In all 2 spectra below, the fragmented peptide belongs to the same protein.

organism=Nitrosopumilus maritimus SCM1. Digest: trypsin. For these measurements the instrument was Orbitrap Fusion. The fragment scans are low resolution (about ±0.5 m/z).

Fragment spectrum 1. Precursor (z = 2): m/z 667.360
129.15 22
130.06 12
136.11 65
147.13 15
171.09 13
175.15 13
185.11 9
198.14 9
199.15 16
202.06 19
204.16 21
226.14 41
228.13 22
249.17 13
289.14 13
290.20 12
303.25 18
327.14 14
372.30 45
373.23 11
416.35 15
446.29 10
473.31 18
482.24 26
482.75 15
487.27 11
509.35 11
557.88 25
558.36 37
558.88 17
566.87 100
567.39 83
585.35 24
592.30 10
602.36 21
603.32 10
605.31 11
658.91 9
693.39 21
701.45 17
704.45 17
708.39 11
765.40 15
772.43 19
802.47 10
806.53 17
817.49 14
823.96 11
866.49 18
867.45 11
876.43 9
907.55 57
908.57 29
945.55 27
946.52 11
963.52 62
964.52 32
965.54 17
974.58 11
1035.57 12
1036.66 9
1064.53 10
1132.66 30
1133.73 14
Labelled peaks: 147.13 y1 | 204.16 y2 | 303.25 y3 | 416.35 y4 | 693.39 y6 | 806.53 y7 | 907.55 y8 | 1035.57 y9 | 1132.66 y10 | 566.87 y10²⁺ | 202.06 b2 | 129.15 y1-H2O | 185.11 b2-NH3 | 136.11 Y immonium | 908.57 y8+i | 1036.66 y9+i | 1133.73 y10+i
Matches:
1. SNPQTINYLVGK (secure)

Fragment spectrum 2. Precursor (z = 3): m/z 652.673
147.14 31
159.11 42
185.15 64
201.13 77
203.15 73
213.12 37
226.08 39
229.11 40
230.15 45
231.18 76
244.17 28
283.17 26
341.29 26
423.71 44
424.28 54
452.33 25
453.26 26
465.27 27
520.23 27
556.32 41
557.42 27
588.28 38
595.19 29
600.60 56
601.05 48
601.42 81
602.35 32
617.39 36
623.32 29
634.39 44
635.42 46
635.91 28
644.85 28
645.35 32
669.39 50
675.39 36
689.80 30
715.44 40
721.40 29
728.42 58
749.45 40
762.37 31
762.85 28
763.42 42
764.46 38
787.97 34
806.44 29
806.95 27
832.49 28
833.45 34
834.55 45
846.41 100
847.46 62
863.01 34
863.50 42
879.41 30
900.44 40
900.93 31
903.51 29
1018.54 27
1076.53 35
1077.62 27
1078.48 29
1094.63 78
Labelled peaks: 147.14 y1 | 244.17 y2 | 634.39 y5 | 749.45 y6 | 846.41 y7 | 1076.53 y9 | 588.28 y10²⁺ | 644.85 y11²⁺ | 230.15 b3 | 341.29 y3-NH3 | 635.91 y11-H2O²⁺ | 806.44 y14-H2O²⁺ | 847.46 y7+i | 1077.62 y9+i
Matches:
1. AGTPLVEIVTEPDFENPK (secure)

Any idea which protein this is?
Aspartyl/glutamyl-tRNA(Asn/Gln) amidotransferase subunit B (gatB, A9A1C9).

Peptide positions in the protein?
AGTPLVEIVTEPDFENPK (148-165), SNPQTINYLVGK (433-444).

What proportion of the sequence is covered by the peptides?
6% (30 of 467 residues).